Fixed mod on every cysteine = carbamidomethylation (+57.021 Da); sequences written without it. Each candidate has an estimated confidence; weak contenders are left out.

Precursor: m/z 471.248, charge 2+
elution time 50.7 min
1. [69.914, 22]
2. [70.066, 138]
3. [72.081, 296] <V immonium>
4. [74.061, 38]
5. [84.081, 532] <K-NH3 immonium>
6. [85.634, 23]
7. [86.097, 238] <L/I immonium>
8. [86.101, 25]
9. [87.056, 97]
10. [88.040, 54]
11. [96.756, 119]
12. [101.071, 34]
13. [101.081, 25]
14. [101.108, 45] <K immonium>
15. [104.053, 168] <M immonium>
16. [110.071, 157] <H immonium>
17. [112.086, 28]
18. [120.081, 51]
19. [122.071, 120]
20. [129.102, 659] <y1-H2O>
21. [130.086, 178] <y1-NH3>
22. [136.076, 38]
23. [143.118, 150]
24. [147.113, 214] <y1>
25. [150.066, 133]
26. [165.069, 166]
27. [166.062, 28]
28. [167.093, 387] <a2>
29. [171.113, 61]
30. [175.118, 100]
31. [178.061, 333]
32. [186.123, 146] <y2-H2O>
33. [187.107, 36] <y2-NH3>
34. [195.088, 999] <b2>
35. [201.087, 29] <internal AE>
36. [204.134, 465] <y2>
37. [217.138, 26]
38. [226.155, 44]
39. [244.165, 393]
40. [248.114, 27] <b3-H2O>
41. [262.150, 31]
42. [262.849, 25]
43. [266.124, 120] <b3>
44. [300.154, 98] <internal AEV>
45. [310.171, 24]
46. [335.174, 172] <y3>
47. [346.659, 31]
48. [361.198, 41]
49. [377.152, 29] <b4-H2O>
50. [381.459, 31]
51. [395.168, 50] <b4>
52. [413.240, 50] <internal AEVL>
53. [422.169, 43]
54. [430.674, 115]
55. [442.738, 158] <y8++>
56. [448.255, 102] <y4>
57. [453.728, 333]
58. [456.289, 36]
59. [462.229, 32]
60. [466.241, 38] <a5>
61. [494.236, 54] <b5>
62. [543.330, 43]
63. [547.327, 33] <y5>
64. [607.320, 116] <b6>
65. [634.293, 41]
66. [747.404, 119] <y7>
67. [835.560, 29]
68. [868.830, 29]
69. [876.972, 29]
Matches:
1. GHAEVLMGK, 0.99
Modifications: none | Elemental formula: C40H68N12O12S | Matched intensity: 64% | Cleavages seen: 8 of 8 | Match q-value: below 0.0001 | Protein match: 60S acidic ribosomal protein P0 (TRIADDRAFT_63360, B3S429) | Residues: 49-57 | Neutral mass: 940.481 Da

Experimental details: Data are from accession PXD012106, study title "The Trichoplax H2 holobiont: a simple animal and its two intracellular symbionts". The sample originates from Trichoplax sp. H2. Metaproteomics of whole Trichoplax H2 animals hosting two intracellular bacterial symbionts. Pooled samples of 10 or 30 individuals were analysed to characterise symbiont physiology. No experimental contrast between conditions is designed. Recorded for this sample: material: whole animals. Digestion protease: trypsin. Instrument: Q Exactive; fragmentation: HCD.